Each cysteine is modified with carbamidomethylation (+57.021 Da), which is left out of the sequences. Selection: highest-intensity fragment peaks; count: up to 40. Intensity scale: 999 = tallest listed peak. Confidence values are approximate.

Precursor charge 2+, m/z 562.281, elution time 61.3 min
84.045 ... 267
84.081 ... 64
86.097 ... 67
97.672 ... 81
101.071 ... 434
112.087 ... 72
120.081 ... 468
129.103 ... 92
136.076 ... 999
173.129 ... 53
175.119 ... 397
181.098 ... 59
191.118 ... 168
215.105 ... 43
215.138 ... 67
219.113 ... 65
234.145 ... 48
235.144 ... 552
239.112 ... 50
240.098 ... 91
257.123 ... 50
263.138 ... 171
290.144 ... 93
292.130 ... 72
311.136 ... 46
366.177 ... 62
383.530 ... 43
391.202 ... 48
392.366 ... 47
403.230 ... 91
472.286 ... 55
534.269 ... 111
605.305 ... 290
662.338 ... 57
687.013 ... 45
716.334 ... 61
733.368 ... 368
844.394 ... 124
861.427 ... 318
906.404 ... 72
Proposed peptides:
#1 VYQQAMLDR [almost certain, 99%]
PTMs: none | Chemical formula: C48H78N14O15S | Calculated mass: 1122.5492 Da | Explained intensity: 72% | Bonds covered: 7 of 8 | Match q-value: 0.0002 | Taxon: Leishmania tarentolae | Neutral mass: 1122.547 Da | Residues whose order the peaks leave open: V1-Y2
Ion assignments: immonium Y at 136.076; a2 at 235.144; immonium Q at 101.071; y1 at 175.119; y6 at 733.368; y7 at 861.427; y5 at 605.305; immonium Q-NH3 at 84.045; b2 at 263.138; y7-NH3 at 844.394; y4 at 534.269; y2 at 290.144; y3 at 403.230; internal YQ at 292.130; immonium R-NH3 at 112.087; immonium L/I at 86.097; y6-NH3 at 716.334; internal QQ at 257.123; b3 at 391.202

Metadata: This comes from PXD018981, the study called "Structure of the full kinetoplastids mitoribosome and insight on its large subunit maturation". Species in the dataset: Leishmania tarentolae and Trypanosoma cruzi cruzi. Protein digestion was performed with trypsin. The experiment used Q Exactive as its mass spectrometer.